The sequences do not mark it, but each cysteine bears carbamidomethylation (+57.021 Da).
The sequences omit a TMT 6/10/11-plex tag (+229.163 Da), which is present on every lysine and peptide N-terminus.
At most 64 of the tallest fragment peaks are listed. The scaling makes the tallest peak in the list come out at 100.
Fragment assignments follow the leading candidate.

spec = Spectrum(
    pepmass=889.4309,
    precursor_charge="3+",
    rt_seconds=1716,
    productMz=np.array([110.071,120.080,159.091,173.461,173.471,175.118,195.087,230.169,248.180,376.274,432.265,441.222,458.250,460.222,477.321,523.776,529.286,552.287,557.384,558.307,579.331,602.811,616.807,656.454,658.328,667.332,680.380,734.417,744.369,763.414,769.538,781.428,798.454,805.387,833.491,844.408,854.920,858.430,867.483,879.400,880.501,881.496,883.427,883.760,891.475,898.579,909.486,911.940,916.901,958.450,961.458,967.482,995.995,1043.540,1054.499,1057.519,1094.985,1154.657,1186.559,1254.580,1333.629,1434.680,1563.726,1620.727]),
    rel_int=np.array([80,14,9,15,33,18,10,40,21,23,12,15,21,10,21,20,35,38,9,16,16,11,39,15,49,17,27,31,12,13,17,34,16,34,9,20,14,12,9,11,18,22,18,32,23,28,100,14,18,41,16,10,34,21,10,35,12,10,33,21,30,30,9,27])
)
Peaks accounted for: 110.071 = immonium H; 120.080 = immonium F; 159.091 = immonium W; 175.118 = y1; 195.087 = int HG; 230.169 = cleaved tag; 432.265 = b2; 441.222 = y3-NH3; 458.250 = y3; 523.776 = b7++; 529.286 = y4; 552.287 = b8++; 579.331 = b3; 616.807 = b9++; 658.328 = y5; 667.332 = b10++; 680.380 = b4; 763.414 = b5-H2O; 781.428 = b5; 805.387 = b12++; 844.408 = y6; 854.920 = b13++; 879.400 = y14++; 881.496 = a6; 883.427 = parent-H2O+++; 883.760 = parent-NH3+++; 891.475 = b6-H2O; 909.486 = b6; 911.940 = b14++; 958.450 = y7; 1057.519 = y8; 1186.559 = y9; 1333.629 = y10; 1434.680 = y11; 1563.726 = y12; 1620.727 = y13
Leading candidate: TTFTTQHGETFEVNWEAPWR, 0.99
PTMs: only the fixed ones
Calculated monoisotopic mass: 2665.2764 Da
Error: -2.1 ppm
Share of listed intensity explained: 68%
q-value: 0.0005
From protein: Probable lysine--tRNA ligase, cytoplasmic (CTHT_0044380, G0S934)
Protein's organism: Chaetomium thermophilum

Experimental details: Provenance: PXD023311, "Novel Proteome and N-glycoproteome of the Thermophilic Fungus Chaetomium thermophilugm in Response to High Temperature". The sample originates from Thermochaetoides thermophila. Sample conditions: strain: CGMCC 3.17990; material: mycelium; medium: CCM medium; time: 3 days growth; temperature: 30, 50 and 55 °C mixed in one TMT set; fraction: 5. Digest: trypsin. The instrument in this experiment was Q Exactive Plus; ions were fragmented by HCD.